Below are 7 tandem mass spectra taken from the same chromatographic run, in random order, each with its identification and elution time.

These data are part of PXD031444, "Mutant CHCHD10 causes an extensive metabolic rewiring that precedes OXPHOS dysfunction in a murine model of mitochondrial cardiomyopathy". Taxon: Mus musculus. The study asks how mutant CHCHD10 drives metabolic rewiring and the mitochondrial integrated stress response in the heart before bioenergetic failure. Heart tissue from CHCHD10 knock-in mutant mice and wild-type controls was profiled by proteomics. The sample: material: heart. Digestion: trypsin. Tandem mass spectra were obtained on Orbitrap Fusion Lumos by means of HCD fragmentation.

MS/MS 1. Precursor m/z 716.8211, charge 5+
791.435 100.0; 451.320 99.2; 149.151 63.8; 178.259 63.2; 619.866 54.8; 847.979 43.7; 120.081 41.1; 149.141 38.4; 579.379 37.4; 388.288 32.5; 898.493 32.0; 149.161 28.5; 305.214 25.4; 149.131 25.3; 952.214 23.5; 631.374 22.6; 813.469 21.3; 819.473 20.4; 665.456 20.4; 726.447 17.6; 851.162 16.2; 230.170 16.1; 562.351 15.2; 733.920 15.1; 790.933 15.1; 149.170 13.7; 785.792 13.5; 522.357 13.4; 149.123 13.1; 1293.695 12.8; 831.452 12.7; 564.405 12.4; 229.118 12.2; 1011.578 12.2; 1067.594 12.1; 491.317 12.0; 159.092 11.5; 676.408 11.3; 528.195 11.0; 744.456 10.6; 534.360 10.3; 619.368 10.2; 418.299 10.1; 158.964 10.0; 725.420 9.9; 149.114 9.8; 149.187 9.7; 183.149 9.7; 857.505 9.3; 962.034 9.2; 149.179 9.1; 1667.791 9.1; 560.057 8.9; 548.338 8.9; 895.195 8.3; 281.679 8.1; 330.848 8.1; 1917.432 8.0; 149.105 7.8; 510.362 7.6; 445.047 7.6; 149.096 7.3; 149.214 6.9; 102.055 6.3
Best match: [TMTpro]-SVEEGK[TMTpro]IDDILDK[TMTpro]TILGDFQK[TMTpro]
Confidence: 99%
Identified fragments:
791.435 100.0 [b9^2]; 451.320 99.2 [y1]; 149.151 63.8 [?]; 178.259 63.2 [?]; 619.866 54.8 [b6^2]; 847.979 43.7 [b10^2]; 120.081 41.1 [immonium F]; 149.141 38.4 [?]; 579.379 37.4 [y2]; 388.288 32.5 [?]; 898.493 32.0 [y5]; 149.161 28.5 [?]; 305.214 25.4 [tag ion]; 149.131 25.3 [?]; 952.214 23.5 [b18^3]; 631.374 22.6 [?]; 813.469 21.3 [?]; 819.473 20.4 [b14^3]; 665.456 20.4 [?]; 726.447 17.6 [y3]; 851.162 16.2 [?]; 230.170 16.1 [?]; 562.351 15.2 [y2-NH3]; 733.920 15.1 [b8^2]; 790.933 15.1 [?]; 149.170 13.7 [?]; 785.792 13.5 [b13^3]; 522.357 13.4 [?]; 149.123 13.1 [?]; 1293.695 12.8 [?]; 831.452 12.7 [?]; 564.405 12.4 [?]; 229.118 12.2 [int(VE)]; 1011.578 12.2 [y6]; 1067.594 12.1 [?]; 491.317 12.0 [b2]; 159.092 11.5 [?]; 676.408 11.3 [b7^2]; 528.195 11.0 [?]; 744.456 10.6 [?]; 534.360 10.3 [int(K[TMTpro]T)]; 619.368 10.2 [?]; 418.299 10.1 [?]; 158.964 10.0 [?]; 725.420 9.9 [?]; 149.114 9.8 [?]; 149.187 9.7 [?]; 183.149 9.7 [?]; 857.505 9.3 [?]; 962.034 9.2 [b12^2]; 149.179 9.1 [?]; 1667.791 9.1 [?]; 560.057 8.9 [?]; 548.338 8.9 [int(DK[TMTpro])]; 895.195 8.3 [?]; 281.679 8.1 [y2-NH3^2]; 330.848 8.1 [?]; 1917.432 8.0 [?]; 149.105 7.8 [?]; 510.362 7.6 [?]; 445.047 7.6 [?]; 149.096 7.3 [?]; 149.214 6.9 [?]; 102.055 6.3 [immonium E]
tR = 105.4 min

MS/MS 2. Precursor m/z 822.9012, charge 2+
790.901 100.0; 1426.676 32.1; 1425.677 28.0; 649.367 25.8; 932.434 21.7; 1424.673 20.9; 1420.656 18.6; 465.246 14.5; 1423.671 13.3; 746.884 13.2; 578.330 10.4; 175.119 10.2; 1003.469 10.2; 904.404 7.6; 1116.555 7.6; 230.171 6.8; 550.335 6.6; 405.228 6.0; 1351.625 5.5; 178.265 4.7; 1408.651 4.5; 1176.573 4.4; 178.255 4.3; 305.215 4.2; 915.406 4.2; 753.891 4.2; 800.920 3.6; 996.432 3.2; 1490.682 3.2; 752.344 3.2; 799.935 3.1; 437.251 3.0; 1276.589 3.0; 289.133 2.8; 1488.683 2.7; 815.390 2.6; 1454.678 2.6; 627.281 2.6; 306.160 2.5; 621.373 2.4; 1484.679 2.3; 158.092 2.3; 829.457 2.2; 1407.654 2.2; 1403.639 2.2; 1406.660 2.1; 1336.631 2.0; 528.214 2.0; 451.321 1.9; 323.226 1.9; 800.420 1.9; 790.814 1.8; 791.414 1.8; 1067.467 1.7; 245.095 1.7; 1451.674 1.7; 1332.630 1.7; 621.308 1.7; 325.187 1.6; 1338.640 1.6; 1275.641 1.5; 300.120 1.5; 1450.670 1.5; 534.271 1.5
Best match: [TMTpro]-C[Carbamidomethyl]LAPM[Oxidation]MSEVMR
Confidence: 95%
Identified fragments:
790.901 100.0 [precursor-CH4SO^2]; 1426.676 32.1 [?]; 1425.677 28.0 [?]; 649.367 25.8 [b3]; 932.434 21.7 [y8-CH4SO]; 1424.673 20.9 [?]; 1420.656 18.6 [?]; 465.246 14.5 [b1]; 1423.671 13.3 [?]; 746.884 13.2 [?]; 578.330 10.4 [b2]; 175.119 10.2 [y1]; 1003.469 10.2 [y9-CH4SO]; 904.404 7.6 [?]; 1116.555 7.6 [y10-CH4SO]; 230.171 6.8 [?]; 550.335 6.6 [a2]; 405.228 6.0 [y3]; 1351.625 5.5 [?]; 178.265 4.7 [?]; 1408.651 4.5 [?]; 1176.573 4.4 [b8-CH4SO]; 178.255 4.3 [?]; 305.215 4.2 [tag ion]; 915.406 4.2 [?]; 753.891 4.2 [?]; 800.920 3.6 [?]; 996.432 3.2 [y8]; 1490.682 3.2 [?]; 752.344 3.2 [y6]; 799.935 3.1 [?]; 437.251 3.0 [a1]; 1276.589 3.0 [?]; 289.133 2.8 [y2-NH3]; 1488.683 2.7 [?]; 815.390 2.6 [?]; 1454.678 2.6 [?]; 627.281 2.6 [?]; 306.160 2.5 [y2]; 621.373 2.4 [a3]; 1484.679 2.3 [?]; 158.092 2.3 [y1-NH3]; 829.457 2.2 [b5-CH4SO]; 1407.654 2.2 [?]; 1403.639 2.2 [?]; 1406.660 2.1 [?]; 1336.631 2.0 [?]; 528.214 2.0 [?]; 451.321 1.9 [?]; 323.226 1.9 [?]; 800.420 1.9 [?]; 790.814 1.8 [?]; 791.414 1.8 [?]; 1067.467 1.7 [y9]; 245.095 1.7 [?]; 1451.674 1.7 [?]; 1332.630 1.7 [?]; 621.308 1.7 [y5]; 325.187 1.6 [?]; 1338.640 1.6 [?]; 1275.641 1.5 [b9-CH4SO]; 300.120 1.5 [?]; 1450.670 1.5 [?]; 534.271 1.5 [y4]
tR = 56.5 min

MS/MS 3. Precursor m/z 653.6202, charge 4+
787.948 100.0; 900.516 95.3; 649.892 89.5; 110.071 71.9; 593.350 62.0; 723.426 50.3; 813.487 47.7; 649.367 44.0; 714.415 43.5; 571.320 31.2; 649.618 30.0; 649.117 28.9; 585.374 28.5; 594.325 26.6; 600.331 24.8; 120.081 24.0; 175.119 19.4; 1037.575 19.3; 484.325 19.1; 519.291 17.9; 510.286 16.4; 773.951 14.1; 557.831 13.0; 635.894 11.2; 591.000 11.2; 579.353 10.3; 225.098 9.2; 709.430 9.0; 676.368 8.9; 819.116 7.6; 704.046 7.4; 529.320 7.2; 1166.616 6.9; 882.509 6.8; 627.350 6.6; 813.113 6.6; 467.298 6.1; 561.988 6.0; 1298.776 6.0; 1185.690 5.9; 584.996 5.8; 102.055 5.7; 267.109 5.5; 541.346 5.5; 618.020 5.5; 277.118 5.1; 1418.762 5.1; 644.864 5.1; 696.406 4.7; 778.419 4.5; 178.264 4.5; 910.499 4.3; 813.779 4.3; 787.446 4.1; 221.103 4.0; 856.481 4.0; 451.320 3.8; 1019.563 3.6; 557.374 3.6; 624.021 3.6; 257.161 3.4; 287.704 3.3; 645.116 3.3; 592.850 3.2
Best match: [TMTpro]-LRVTGPEGALFEHSVETPLVR
Confidence: 99%
Identified fragments:
787.948 100.0 [b12^2]; 900.516 95.3 [y8]; 649.892 89.5 [b10^2]; 110.071 71.9 [immonium H]; 593.350 62.0 [b9^2]; 723.426 50.3 [b11^2]; 813.487 47.7 [y7]; 649.367 44.0 [precursor-NH3^4]; 714.415 43.5 [y6]; 571.320 31.2 [b13^3]; 649.618 30.0 [precursor-NH3^4 isotope]; 649.117 28.9 [precursor-H2O^4]; 585.374 28.5 [y5]; 594.325 26.6 [?]; 600.331 24.8 [b14^3]; 120.081 24.0 [immonium F]; 175.119 19.4 [y1]; 1037.575 19.3 [y9]; 484.325 19.1 [y4]; 519.291 17.9 [y9^2]; 510.286 16.4 [y9-H2O^2]; 773.951 14.1 [?]; 557.831 13.0 [b8^2]; 635.894 11.2 [?]; 591.000 11.2 [?]; 579.353 10.3 [?]; 225.098 9.2 [int(HS)]; 709.430 9.0 [?]; 676.368 8.9 [b16^3]; 819.116 7.6 [?]; 704.046 7.4 [?]; 529.320 7.2 [b7^2]; 1166.616 6.9 [y10]; 882.509 6.8 [y8-H2O]; 627.350 6.6 [?]; 813.113 6.6 [b20^3]; 467.298 6.1 [y4-NH3]; 561.988 6.0 [?]; 1298.776 6.0 [b10]; 1185.690 5.9 [b9]; 584.996 5.8 [?]; 102.055 5.7 [immonium E]; 267.109 5.5 [int(EH)]; 541.346 5.5 [?]; 618.020 5.5 [?]; 277.118 5.1 [int(FE)]; 1418.762 5.1 [?]; 644.864 5.1 [?]; 696.406 4.7 [y6-H2O]; 778.419 4.5 [?]; 178.264 4.5 [?]; 910.499 4.3 [?]; 813.779 4.3 [?]; 787.446 4.1 [?]; 221.103 4.0 [?]; 856.481 4.0 [b13^2]; 451.320 3.8 [?]; 1019.563 3.6 [y9-H2O]; 557.374 3.6 [b2-NH3]; 624.021 3.6 [?]; 257.161 3.4 [y2-NH3]; 287.704 3.3 [b2^2]; 645.116 3.3 [?]; 592.850 3.2 [?]
tR = 71.0 min

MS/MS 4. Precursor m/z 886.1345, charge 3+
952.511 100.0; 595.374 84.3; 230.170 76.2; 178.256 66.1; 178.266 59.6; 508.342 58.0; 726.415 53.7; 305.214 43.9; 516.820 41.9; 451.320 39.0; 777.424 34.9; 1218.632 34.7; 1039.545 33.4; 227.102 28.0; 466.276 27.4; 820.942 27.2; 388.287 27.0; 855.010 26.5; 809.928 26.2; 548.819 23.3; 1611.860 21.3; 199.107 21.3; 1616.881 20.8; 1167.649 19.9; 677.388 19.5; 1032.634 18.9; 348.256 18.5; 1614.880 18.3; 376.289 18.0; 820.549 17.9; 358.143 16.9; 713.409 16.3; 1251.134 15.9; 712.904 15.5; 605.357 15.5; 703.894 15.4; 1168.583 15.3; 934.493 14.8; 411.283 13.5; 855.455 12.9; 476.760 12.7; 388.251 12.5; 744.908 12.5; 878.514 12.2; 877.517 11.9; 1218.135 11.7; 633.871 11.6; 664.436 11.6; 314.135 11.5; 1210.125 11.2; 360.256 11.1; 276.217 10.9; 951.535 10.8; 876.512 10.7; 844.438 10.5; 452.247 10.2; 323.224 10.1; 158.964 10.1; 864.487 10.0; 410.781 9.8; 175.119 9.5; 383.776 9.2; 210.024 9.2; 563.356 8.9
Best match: [TMTpro]-M[Oxidation]K[TMTpro]PDFSSAESPEMSGK[TMTpro]
Confidence: 99%
Identified fragments:
952.511 100.0 [y6]; 595.374 84.3 [y3]; 230.170 76.2 [?]; 178.256 66.1 [?]; 178.266 59.6 [?]; 508.342 58.0 [y2]; 726.415 53.7 [y4]; 305.214 43.9 [tag ion]; 516.820 41.9 [?]; 451.320 39.0 [y1]; 777.424 34.9 [?]; 1218.632 34.7 [?]; 1039.545 33.4 [y7]; 227.102 28.0 [?]; 466.276 27.4 [?]; 820.942 27.2 [?]; 388.287 27.0 [?]; 855.010 26.5 [?]; 809.928 26.2 [?]; 548.819 23.3 [b4^2]; 1611.860 21.3 [?]; 199.107 21.3 [?]; 1616.881 20.8 [?]; 1167.649 19.9 [?]; 677.388 19.5 [?]; 1032.634 18.9 [b4-CH4SO]; 348.256 18.5 [?]; 1614.880 18.3 [?]; 376.289 18.0 [?]; 820.549 17.9 [b2-CH4SO]; 358.143 16.9 [int(PEM)]; 713.409 16.3 [?]; 1251.134 15.9 [?]; 712.904 15.5 [?]; 605.357 15.5 [?]; 703.894 15.4 [?]; 1168.583 15.3 [y8]; 934.493 14.8 [y6-H2O]; 411.283 13.5 [?]; 855.455 12.9 [y5]; 476.760 12.7 [y6^2]; 388.251 12.5 [?]; 744.908 12.5 [b8^2]; 878.514 12.2 [?]; 877.517 11.9 [?]; 1218.135 11.7 [?]; 633.871 11.6 [?]; 664.436 11.6 [?]; 314.135 11.5 [int(ESP)]; 1210.125 11.2 [?]; 360.256 11.1 [?]; 276.217 10.9 [?]; 951.535 10.8 [?]; 876.512 10.7 [?]; 844.438 10.5 [b10-NH3^2]; 452.247 10.2 [b1]; 323.224 10.1 [?]; 158.964 10.1 [?]; 864.487 10.0 [?]; 410.781 9.8 [?]; 175.119 9.5 [?]; 383.776 9.2 [?]; 210.024 9.2 [?]; 563.356 8.9 [?]
tR = 47.0 min

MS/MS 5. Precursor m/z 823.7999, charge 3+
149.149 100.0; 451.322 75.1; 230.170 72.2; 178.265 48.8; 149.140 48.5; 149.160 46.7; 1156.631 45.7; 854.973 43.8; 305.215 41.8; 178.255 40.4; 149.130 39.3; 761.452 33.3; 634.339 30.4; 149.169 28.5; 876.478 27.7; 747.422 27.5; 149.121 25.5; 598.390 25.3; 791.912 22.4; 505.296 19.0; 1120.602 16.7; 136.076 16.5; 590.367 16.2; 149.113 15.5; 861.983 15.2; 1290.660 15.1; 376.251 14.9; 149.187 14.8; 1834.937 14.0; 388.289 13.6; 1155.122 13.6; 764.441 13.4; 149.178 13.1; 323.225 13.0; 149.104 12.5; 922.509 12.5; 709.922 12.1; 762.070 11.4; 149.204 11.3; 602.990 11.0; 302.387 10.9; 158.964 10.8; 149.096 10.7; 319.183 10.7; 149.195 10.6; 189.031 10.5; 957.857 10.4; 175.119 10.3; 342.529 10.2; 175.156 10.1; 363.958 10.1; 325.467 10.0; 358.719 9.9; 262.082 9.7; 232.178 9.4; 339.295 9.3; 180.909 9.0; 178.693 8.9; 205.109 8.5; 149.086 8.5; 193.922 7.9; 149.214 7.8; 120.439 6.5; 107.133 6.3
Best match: [TMTpro]-AEELK[TMTpro]TQANDYFK[TMTpro]
Confidence: 99%
Identified fragments:
149.149 100.0 [?]; 451.322 75.1 [y1]; 230.170 72.2 [?]; 178.265 48.8 [?]; 149.140 48.5 [?]; 149.160 46.7 [?]; 1156.631 45.7 [?]; 854.973 43.8 [b10^2]; 305.215 41.8 [tag ion]; 178.255 40.4 [?]; 149.130 39.3 [?]; 761.452 33.3 [y3]; 634.339 30.4 [b3]; 149.169 28.5 [?]; 876.478 27.7 [y4]; 747.422 27.5 [b4]; 149.121 25.5 [?]; 598.390 25.3 [y2]; 791.912 22.4 [?]; 505.296 19.0 [b2]; 1120.602 16.7 [?]; 136.076 16.5 [immonium Y]; 590.367 16.2 [b5^2]; 149.113 15.5 [?]; 861.983 15.2 [y9^2]; 1290.660 15.1 [y8]; 376.251 14.9 [b1]; 149.187 14.8 [?]; 1834.937 14.0 [?]; 388.289 13.6 [?]; 1155.122 13.6 [?]; 764.441 13.4 [?]; 149.178 13.1 [?]; 323.225 13.0 [?]; 149.104 12.5 [?]; 922.509 12.5 [?]; 709.922 12.1 [?]; 762.070 11.4 [?]; 149.204 11.3 [?]; 602.990 11.0 [?]; 302.387 10.9 [?]; 158.964 10.8 [?]; 149.096 10.7 [?]; 319.183 10.7 [?]; 149.195 10.6 [?]; 189.031 10.5 [?]; 957.857 10.4 [?]; 175.119 10.3 [?]; 342.529 10.2 [?]; 175.156 10.1 [?]; 363.958 10.1 [?]; 325.467 10.0 [?]; 358.719 9.9 [?]; 262.082 9.7 [?]; 232.178 9.4 [?]; 339.295 9.3 [?]; 180.909 9.0 [?]; 178.693 8.9 [?]; 205.109 8.5 [?]; 149.086 8.5 [?]; 193.922 7.9 [?]; 149.214 7.8 [?]; 120.439 6.5 [?]; 107.133 6.3 [?]
tR = 61.6 min

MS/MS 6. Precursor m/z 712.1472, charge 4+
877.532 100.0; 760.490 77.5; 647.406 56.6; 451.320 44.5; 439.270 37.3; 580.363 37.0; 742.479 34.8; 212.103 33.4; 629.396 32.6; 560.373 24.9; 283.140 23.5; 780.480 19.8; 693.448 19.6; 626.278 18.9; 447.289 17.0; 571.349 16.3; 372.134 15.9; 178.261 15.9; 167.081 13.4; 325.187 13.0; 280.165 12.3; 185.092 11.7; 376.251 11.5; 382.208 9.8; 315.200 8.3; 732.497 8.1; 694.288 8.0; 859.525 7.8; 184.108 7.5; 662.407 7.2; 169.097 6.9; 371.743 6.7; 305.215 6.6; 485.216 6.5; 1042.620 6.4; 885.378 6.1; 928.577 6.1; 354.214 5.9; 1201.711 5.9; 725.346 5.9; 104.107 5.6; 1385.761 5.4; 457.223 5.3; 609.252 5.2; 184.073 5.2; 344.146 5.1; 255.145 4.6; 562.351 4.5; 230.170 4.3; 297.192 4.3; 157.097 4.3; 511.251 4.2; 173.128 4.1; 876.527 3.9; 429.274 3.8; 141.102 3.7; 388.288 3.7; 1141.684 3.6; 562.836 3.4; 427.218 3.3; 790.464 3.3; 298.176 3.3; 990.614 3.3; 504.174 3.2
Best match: [TMTpro]-AALSLPANVEDVC[Carbamidomethyl]PNIPSLEK[TMTpro]
Confidence: 99%
Identified fragments:
877.532 100.0 [y5]; 760.490 77.5 [b5]; 647.406 56.6 [b4]; 451.320 44.5 [y1]; 439.270 37.3 [y5^2]; 580.363 37.0 [y2]; 742.479 34.8 [b5-H2O]; 212.103 33.4 [int(PN)]; 629.396 32.6 [b4-H2O]; 560.373 24.9 [b3]; 283.140 23.5 [int(PAN)]; 780.480 19.8 [y4]; 693.448 19.6 [y3]; 626.278 18.9 [int(PANVED)]; 447.289 17.0 [b2]; 571.349 16.3 [?]; 372.134 15.9 [int(C[Carbamidomethyl]PN)]; 178.261 15.9 [?]; 167.081 13.4 [int(PS-H2O)]; 325.187 13.0 [int(PNI)]; 280.165 12.3 [int(SLP-H2O)]; 185.092 11.7 [int(PS)]; 376.251 11.5 [b1]; 382.208 9.8 [int(PANV)]; 315.200 8.3 [?]; 732.497 8.1 [a5]; 694.288 8.0 [?]; 859.525 7.8 [y5-H2O]; 184.108 7.5 [int(PN-CO)]; 662.407 7.2 [?]; 169.097 6.9 [int(PA)]; 371.743 6.7 [?]; 305.215 6.6 [tag ion]; 485.216 6.5 [int(C[Carbamidomethyl]PNI)]; 1042.620 6.4 [b8]; 885.378 6.1 [?]; 928.577 6.1 [b7]; 354.214 5.9 [?]; 1201.711 5.9 [y8]; 725.346 5.9 [?]; 104.107 5.6 [?]; 1385.761 5.4 [b11]; 457.223 5.3 [?]; 609.252 5.2 [?]; 184.073 5.2 [?]; 344.146 5.1 [int(VED)]; 255.145 4.6 [?]; 562.351 4.5 [y2-H2O]; 230.170 4.3 [?]; 297.192 4.3 [?]; 157.097 4.3 [int(PS-CO)]; 511.251 4.2 [int(PANVE)]; 173.128 4.1 [?]; 876.527 3.9 [?]; 429.274 3.8 [b2-H2O]; 141.102 3.7 [int(PA-CO)]; 388.288 3.7 [?]; 1141.684 3.6 [b9]; 562.836 3.4 [?]; 427.218 3.3 [int(PSLE)]; 790.464 3.3 [?]; 298.176 3.3 [int(SLP)]; 990.614 3.3 [y6]; 504.174 3.2 [int(EDVC[Carbamidomethyl])]
tR = 91.0 min

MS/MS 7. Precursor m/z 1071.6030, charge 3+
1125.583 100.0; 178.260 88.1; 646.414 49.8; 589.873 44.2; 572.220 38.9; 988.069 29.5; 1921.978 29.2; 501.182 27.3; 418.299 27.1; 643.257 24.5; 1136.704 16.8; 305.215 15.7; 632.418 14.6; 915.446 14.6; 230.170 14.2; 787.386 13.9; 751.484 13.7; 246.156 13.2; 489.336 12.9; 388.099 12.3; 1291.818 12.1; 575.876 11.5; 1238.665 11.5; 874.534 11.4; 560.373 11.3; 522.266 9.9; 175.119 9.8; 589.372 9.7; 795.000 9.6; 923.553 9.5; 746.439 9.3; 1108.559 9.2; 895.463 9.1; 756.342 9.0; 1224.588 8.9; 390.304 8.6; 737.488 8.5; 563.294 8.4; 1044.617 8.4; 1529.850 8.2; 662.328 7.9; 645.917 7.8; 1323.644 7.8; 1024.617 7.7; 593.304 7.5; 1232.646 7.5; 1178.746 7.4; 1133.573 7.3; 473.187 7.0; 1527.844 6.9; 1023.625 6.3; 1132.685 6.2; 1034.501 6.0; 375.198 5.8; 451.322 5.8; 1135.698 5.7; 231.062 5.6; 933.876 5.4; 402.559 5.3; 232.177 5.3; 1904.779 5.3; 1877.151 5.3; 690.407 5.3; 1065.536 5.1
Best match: [TMTpro]-IAAGEK[TMTpro]IPLSQEEIPLQGHAFEAR
Confidence: 99%
Identified fragments:
1125.583 100.0 [y10]; 178.260 88.1 [?]; 646.414 49.8 [b7^2]; 589.873 44.2 [b6^2]; 572.220 38.9 [?]; 988.069 29.5 [b13^2]; 1921.978 29.2 [y17]; 501.182 27.3 [?]; 418.299 27.1 [b1]; 643.257 24.5 [?]; 1136.704 16.8 [?]; 305.215 15.7 [tag ion]; 632.418 14.6 [?]; 915.446 14.6 [y8]; 230.170 14.2 [?]; 787.386 13.9 [y7]; 751.484 13.7 [b9^2]; 246.156 13.2 [y2]; 489.336 12.9 [b2]; 388.099 12.3 [?]; 1291.818 12.1 [b7]; 575.876 11.5 [?]; 1238.665 11.5 [y11]; 874.534 11.4 [?]; 560.373 11.3 [b3]; 522.266 9.9 [y4]; 175.119 9.8 [y1]; 589.372 9.7 [?]; 795.000 9.6 [b10^2]; 923.553 9.5 [b12^2]; 746.439 9.3 [b5]; 1108.559 9.2 [y10-NH3]; 895.463 9.1 [?]; 756.342 9.0 [?]; 1224.588 8.9 [?]; 390.304 8.6 [a1]; 737.488 8.5 [?]; 563.294 8.4 [y10^2]; 1044.617 8.4 [b14^2]; 1529.850 8.2 [?]; 662.328 7.9 [?]; 645.917 7.8 [?]; 1323.644 7.8 [?]; 1024.617 7.7 [?]; 593.304 7.5 [y5]; 1232.646 7.5 [?]; 1178.746 7.4 [b6]; 1133.573 7.3 [?]; 473.187 7.0 [?]; 1527.844 6.9 [?]; 1023.625 6.3 [?]; 1132.685 6.2 [?]; 1034.501 6.0 [?]; 375.198 5.8 [y3]; 451.322 5.8 [?]; 1135.698 5.7 [?]; 231.062 5.6 [?]; 933.876 5.4 [?]; 402.559 5.3 [?]; 232.177 5.3 [?]; 1904.779 5.3 [?]; 1877.151 5.3 [?]; 690.407 5.3 [int(AGEK[TMTpro])]; 1065.536 5.1 [?]
tR = 69.9 min